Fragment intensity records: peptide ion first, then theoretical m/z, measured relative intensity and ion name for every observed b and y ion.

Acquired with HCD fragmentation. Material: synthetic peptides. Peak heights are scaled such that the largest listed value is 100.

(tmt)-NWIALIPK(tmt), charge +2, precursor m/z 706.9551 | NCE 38
	344.21 [29] <b1>
	376.28 [9] <y1>
	473.33 [100] <y2>
	530.29 [24] <b2>
	586.41 [10] <y3>
	643.38 [16] <b3>
	699.50 [4] <y4>
	714.41 [19] <b4>
	770.53 [8] <y5>
	827.50 [20] <b5>
	883.62 [3] <y6>
	940.58 [11] <b6>
	1069.70 [1] <y7>

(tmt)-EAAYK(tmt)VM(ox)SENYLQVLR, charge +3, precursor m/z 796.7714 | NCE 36
	175.12 [100] <y1>
	288.20 [9] <y2>
	359.21 [45] <b1>
	387.27 [9] <y3>
	430.25 [27] <b2>
	501.29 [36] <b3>
	511.31 [73] <b5^2+>
	515.33 [73] <y4>
	560.84 [73] <b6^2+>
	628.41 [9] <y5>
	634.36 [18] <b7^2+>
	664.35 [27] <b4>
	742.40 [18] <b9^2+>
	799.42 [27] <b10^2+>
	880.95 [27] <b11^2+>
	905.52 [73] <y7>
	937.49 [18] <b12^2+>
	1001.52 [27] <b13^2+>
	1015.55 [9] <y15^2+>
	1034.56 [36] <y8>
	1107.60 [18] <b15^2+>
	1121.59 [45] <y9>

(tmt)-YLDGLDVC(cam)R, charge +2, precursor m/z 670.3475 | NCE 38
	175.12 [45] <y1>
	335.15 [8] <y2>
	393.23 [41] <b1>
	434.22 [100] <y3>
	506.32 [16] <b2>
	549.24 [6] <y4>
	621.34 [59] <b3>
	662.33 [3] <y5>
	678.37 [23] <b4>
	719.35 [85] <y6>
	791.45 [12] <b5>
	834.38 [11] <y7>
	906.48 [76] <b6>
	947.46 [13] <y8>
	1005.55 [10] <b7>
	1165.58 [8] <b8>

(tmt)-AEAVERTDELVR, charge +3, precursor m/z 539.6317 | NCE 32
	175.12 [100] <y1>
	387.27 [25] <y3>
	430.25 [38] <b2>
	443.25 [25] <b6^2+>
	444.75 [38] <y7^2+>
	501.29 [62] <b3>
	516.31 [62] <y4>
	551.29 [100] <b8^2+>
	594.32 [25] <y10^2+>
	600.36 [38] <b4>
	615.81 [75] <b9^2+>
	631.34 [25] <y5>
	658.84 [25] <y11^2+>
	672.35 [88] <b10^2+>
	721.89 [62] <b11^2+>
	729.40 [25] <b5>
	732.39 [75] <y6>